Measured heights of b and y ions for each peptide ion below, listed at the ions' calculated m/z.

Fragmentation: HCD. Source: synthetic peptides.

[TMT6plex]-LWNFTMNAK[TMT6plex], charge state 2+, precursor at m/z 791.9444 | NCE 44
[343.2543, 100] <b1> / [376.2757, 40] <y1> / [447.3128, 28] <y2> / [529.3336, 28] <b2> / [561.3558, 26] <y3>
[643.3765, 38] <b3> / [692.3962, 18] <y4> / [790.4449, 15] <b4> / [793.4440, 13] <y5> / [891.4926, 14] <b5>
[940.5123, 8] <y6> / [1022.5331, 2] <b6> / [1054.5553, 6] <y7> / [1136.5760, 3] <b7> / [1240.6346, 3] <y8>

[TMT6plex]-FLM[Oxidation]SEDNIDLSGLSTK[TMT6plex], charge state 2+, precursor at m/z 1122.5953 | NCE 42
[376.2757, 46] <y1> / [377.2386, 100] <b1> / [477.3234, 30] <y2> / [490.3227, 54] <b2> / [564.3555, 39] <y3>
[637.3581, 5] <b3> / [677.4395, 9] <y4> / [724.3901, 2] <b4> / [734.4610, 20] <y5> / [821.4930, 20] <y6>
[853.4327, 1] <b5> / [934.5771, 18] <y7> / [968.4597, 2] <b6> / [1049.6040, 9] <y8> / [1082.5026, 2] <b7>
[1162.6881, 2] <y9> / [1276.7310, 3] <y10> / [1310.6135, 1] <b9> / [1391.7579, 1] <y11> / [1520.8005, 1] <y12>

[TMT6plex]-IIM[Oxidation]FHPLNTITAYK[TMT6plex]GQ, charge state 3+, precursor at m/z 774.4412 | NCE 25
[147.0764, 13] <y1> / [444.2542, 41] <b5 2+> / [492.7805, 7] <b6 2+> / [549.3226, 56] <b7 2+> / [561.3558, 20] <y3>
[606.3441, 35] <b8 2+> / [656.8679, 41] <b9 2+> / [713.4099, 44] <b10 2+> / [717.9113, 69] <y11 2+> / [724.4191, 35] <y4>
[750.4421, 19] <b4> / [763.9338, 30] <b11 2+> / [795.4562, 28] <y5> / [799.4523, 19] <b12 2+> / [880.9840, 11] <b13 2+>
[887.5010, 54] <b5> / [896.5039, 100] <y6> / [1009.5880, 17] <y7> / [1110.6356, 17] <y8> / [1224.6786, 20] <y9>
[1434.8154, 17] <y11>

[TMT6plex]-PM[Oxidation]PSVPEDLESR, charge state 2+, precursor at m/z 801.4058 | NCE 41
[175.1190, 36] <y1> / [262.1510, 72] <y2> / [327.2230, 5] <b1> / [391.1936, 7] <y3> / [474.2584, 11] <b2>
[504.2776, 100] <y4> / [619.3046, 20] <y5> / [658.3431, 6] <b4> / [757.4116, 18] <b5> / [845.4000, 40] <y7>
[944.4683, 20] <y8> / [1031.5004, 8] <y9> / [1098.5339, 11] <b8> / [1128.5531, 65] <y10> / [1211.6179, 23] <b9>

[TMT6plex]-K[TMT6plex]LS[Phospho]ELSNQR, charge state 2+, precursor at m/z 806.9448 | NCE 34
[175.1190, 90] <y1> / [303.1775, 32] <y2> / [417.2205, 20] <y3> / [504.2525, 40] <y4> / [587.4281, 100] <b1>
[598.8383, 4] <b6 2+> / [617.3365, 81] <y5> / [700.5121, 32] <b2> / [746.3792, 45] <y6>

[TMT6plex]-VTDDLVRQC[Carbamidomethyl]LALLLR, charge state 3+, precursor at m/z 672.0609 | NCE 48
[175.1190, 100] <y1> / [288.2030, 10] <y2> / [329.2386, 22] <b1> / [401.2871, 7] <y3> / [430.2863, 5] <b2>
[514.3712, 5] <y4> / [514.8005, 4] <b7 2+> / [545.3132, 18] <b3> / [578.8298, 3] <b8 2+> / [585.4083, 8] <y5>
[658.8452, 9] <b9 2+> / [660.3402, 51] <b4> / [677.9212, 5] <y11 2+> / [698.4923, 5] <y6> / [715.3871, 7] <b10 2+>
[735.4347, 3] <y12 2+> / [750.9057, 9] <b11 2+> / [773.4243, 13] <b5> / [807.4478, 2] <b12 2+> / [843.4720, 1] <y14 2+>
[858.5229, 6] <y7> / [872.4927, 5] <b6> / [986.5815, 6] <y8>

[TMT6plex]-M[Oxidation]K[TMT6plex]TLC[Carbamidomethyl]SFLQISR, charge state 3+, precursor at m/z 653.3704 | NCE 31
[175.1190, 95] <y1> / [262.1510, 19] <y2> / [367.7354, 16] <b2 2+> / [375.2350, 16] <y3> / [377.2056, 8] <b1>
[418.2592, 24] <b3 2+> / [474.8013, 43] <b4 2+> / [503.2936, 22] <y4> / [554.8166, 27] <b5 2+> / [598.3326, 32] <b6 2+>
[616.3777, 30] <y5> / [671.8668, 57] <b7 2+> / [728.4088, 46] <b8 2+> / [763.4461, 30] <y6> / [791.4528, 100] <y11 2+>
[792.4381, 97] <b9 2+> / [848.9802, 16] <b10 2+> / [850.4781, 51] <y7> / [892.4962, 24] <b11 2+> / [1010.5088, 70] <y8>
[1123.5929, 41] <y9> / [1224.6405, 22] <y10> / [1583.8690, 5] <b9>

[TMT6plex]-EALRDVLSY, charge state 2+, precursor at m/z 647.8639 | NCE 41
[182.0812, 27] <y1> / [269.1132, 23] <y2> / [350.2212, 17] <b4 2+> / [359.2128, 35] <b1> / [407.7346, 100] <b5 2+>
[430.2499, 48] <b2> / [457.2689, 15] <b6 2+> / [513.8109, 12] <b7 2+> / [543.3340, 58] <b3> / [557.3269, 8] <b8 2+>
[699.4351, 2] <b4> / [752.3937, 6] <y6> / [814.4620, 10] <b5> / [865.4778, 4] <y7> / [913.5305, 6] <b6>
[936.5149, 31] <y8>

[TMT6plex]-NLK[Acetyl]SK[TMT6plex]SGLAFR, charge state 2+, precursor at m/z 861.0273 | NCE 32
[175.1190, 100] <y1> / [322.1874, 21] <y2> / [344.2131, 98] <b1> / [393.2245, 22] <y3> / [457.2972, 47] <b2>
[506.3085, 8] <y4> / [536.3500, 8] <b5 2+> / [547.8296, 12] <y8 2+> / [563.3300, 26] <y5> / [608.3767, 31] <b7 2+>
[627.4027, 61] <b3> / [632.8824, 18] <y9 2+> / [650.3621, 25] <y6> / [664.9188, 55] <b8 2+> / [689.4244, 31] <y10 2+>
[700.4373, 76] <b9 2+> / [714.4348, 16] <b4> / [773.9715, 56] <b10 2+> / [1007.6199, 23] <y7> / [1071.6926, 13] <b5>
[1094.6520, 49] <y8> / [1215.7461, 13] <b7> / [1264.7574, 47] <y9> / [1328.8302, 11] <b8> / [1377.8416, 41] <y10>
[1399.8673, 19] <b9> / [1546.9358, 46] <b10>

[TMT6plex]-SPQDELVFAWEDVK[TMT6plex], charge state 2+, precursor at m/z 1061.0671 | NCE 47
[317.2022, 100] <b1> / [376.2757, 63] <y1> / [414.2550, 2] <b2> / [475.3441, 57] <y2> / [542.3136, 12] <b3>
[590.3711, 12] <y3> / [657.3405, 75] <b4> / [719.4137, 6] <y4> / [786.3831, 46] <b5> / [854.4432, 1] <y12 2+>
[899.4672, 21] <b6> / [905.4930, 2] <y5> / [976.5301, 2] <y6> / [998.5356, 7] <b7> / [1145.6040, 2] <b8>

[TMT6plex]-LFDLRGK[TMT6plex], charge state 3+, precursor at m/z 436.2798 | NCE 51
[295.2028, 3] <y3 2+> / [343.2543, 100] <b1> / [351.7448, 15] <y4 2+> / [376.2757, 21] <y1> / [433.2972, 86] <y2>
[490.3227, 27] <b2> / [605.3496, 51] <b3> / [718.4337, 2] <b4>